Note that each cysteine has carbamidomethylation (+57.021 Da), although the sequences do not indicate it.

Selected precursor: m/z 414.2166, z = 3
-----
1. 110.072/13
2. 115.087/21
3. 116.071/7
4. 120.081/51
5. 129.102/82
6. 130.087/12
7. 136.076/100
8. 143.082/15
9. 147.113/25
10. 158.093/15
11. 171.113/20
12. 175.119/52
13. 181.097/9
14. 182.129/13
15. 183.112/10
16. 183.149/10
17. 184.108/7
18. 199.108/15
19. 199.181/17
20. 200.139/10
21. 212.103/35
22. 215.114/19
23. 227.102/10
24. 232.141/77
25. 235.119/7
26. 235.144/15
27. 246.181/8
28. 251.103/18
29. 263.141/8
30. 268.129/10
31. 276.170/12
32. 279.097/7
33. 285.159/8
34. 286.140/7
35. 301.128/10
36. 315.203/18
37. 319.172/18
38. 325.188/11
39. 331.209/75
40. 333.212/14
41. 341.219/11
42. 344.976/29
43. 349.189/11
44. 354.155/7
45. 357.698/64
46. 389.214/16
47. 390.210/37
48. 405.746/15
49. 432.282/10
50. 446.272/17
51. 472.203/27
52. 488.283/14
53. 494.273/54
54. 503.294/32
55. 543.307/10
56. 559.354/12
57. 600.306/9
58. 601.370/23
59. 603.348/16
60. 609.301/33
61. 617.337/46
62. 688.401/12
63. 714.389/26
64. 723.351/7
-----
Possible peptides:
#1 FKPTSADYVGR | 99%
Modifications: none
Chemical formula: C56H85N15O17
Theoretical neutral mass: 1239.6248 Da
Explained intensity: 37%
Backbone bonds with an ion: 6 of 10
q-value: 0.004
Source protein: Uncharacterized protein (CHLRE_01g015850v5, A8HPK6)
Order taken from the database: F1-K2, P3-A6
Ions assigned: 120.081 F immonium, 136.076 Y immonium, 158.093 y1-NH3, 175.119 y1, 215.114 y2-NH3, 232.141 y2, 268.129 internal-PTS-H2O, 276.170 b2, 286.140 internal-PTS, 331.209 y3, 472.203 internal-PTSAD, 494.273 y4, 609.301 y5

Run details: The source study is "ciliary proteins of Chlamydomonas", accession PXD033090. In terms of species, the sample is from Chlamydomonas reinhardtii. The digest was prepared with trypsin. Instrument: Q Exactive HF, HCD.